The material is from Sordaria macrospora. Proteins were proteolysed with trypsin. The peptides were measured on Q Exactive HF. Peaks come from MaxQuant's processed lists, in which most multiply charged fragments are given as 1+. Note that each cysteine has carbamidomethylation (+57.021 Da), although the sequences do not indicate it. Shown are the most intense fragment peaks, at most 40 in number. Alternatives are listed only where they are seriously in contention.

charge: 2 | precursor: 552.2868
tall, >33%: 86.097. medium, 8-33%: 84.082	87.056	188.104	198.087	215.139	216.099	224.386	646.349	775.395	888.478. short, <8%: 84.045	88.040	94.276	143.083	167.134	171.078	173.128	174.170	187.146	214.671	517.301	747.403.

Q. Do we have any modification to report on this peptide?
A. No reportable modification.

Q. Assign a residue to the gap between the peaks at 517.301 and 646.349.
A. The gap comes to 129.048. The residue that fits is glutamate (E), residue mass 129.043.

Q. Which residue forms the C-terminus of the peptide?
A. Arginine, R.

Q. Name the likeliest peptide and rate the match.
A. NTLEELTQR (0.99)

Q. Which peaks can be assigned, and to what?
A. 86.097 -> Imm-L/I | 775.395 -> y(6) | 188.104 -> a(2) | 216.099 -> b(2) | 646.349 -> y(5) | 198.087 -> b(2)-H2O | 888.478 -> y(7) | 215.139 -> TL internal | 87.056 -> a(1) | 187.146 -> TL-CO internal | 84.045 -> Imm-E-H2O | 517.301 -> y(4)

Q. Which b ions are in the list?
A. b2.

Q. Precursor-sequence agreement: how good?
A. -2.5 ppm, based on a calculated m/z of 552.2882.

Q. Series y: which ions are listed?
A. y4, y5, y6 and y7.